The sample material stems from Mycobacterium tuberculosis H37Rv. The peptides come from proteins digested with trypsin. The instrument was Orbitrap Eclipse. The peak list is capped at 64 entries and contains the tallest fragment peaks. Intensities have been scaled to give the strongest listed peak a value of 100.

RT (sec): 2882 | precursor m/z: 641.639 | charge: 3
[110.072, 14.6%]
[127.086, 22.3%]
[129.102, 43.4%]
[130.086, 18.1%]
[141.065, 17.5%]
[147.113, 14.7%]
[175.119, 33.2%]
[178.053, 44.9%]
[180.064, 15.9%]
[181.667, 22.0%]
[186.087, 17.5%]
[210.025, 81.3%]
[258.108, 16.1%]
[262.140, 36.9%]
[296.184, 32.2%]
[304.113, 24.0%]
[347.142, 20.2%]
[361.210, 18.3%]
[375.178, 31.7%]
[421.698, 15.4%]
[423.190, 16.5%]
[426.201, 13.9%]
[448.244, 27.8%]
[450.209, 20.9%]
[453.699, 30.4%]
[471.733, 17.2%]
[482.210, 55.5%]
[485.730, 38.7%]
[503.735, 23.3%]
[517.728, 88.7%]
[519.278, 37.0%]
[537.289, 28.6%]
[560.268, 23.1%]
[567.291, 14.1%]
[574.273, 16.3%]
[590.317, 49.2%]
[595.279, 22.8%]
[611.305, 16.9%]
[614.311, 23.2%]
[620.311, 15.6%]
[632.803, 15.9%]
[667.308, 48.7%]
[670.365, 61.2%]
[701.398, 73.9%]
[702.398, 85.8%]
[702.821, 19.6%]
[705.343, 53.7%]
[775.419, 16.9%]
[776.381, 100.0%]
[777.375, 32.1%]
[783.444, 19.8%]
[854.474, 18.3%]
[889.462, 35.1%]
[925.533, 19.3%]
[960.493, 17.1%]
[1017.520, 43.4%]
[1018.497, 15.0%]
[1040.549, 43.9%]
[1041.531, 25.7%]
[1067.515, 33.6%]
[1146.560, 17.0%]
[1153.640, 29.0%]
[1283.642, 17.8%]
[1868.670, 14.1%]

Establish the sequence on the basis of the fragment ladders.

The 3+ precursor at m/z 641.639 corresponds to a neutral mass of 1921.895 Da.

The y ladder begins at 19.018 (water plus a proton) and is read from the C-terminus:
y1 147.113: +128.095 = K
y2 262.140: +115.027 = D
y3 361.210: +99.070 = V
y4 448.244: +87.034 = S
y5 519.278: +71.034 = A
y6 590.317: +71.039 = A
y7 705.343: +115.026 = D
y8 776.381: +71.038 = A
y9 889.462: +113.081 = L/I
y10 960.493: +71.031 = A
y11 1017.520: +57.027 = G
y12 1146.560: +129.040 = E
The last y ion falls 776.34 short of MH+, which corresponds to an unassigned stretch

These singly charged ions give only part of the sequence: [776.34 Da]EGALADAASVDK. Read L as L or I.

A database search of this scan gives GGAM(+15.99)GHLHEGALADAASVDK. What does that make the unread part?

GGAM(+15.99)GHLH accounts for the 776.34 gap (calc. 776.339).
Total: 1921.895 Da calculated, 1921.895 Da from the precursor.

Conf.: confident
Matched peaks: 147.113 = y1, 262.140 = y2, 361.210 = y3, 448.244 = y4, 519.278 = y5, 590.317 = y6, 705.343 = y7, 776.381 = y8, 889.462 = y9, 960.493 = y10, 1017.520 = y11, 1146.560 = y12, 186.087 = b3, 453.699 = b9++, 482.210 = b10++, 517.728 = b11++, 574.273 = b12++, 667.308 = b14++, 702.821 = b15++, 129.102 = y1-H2O, 130.086 = y1-NH3, 620.311 = precursor-CH4SO+++, 258.108 = int. EGA, 110.072 = imm. H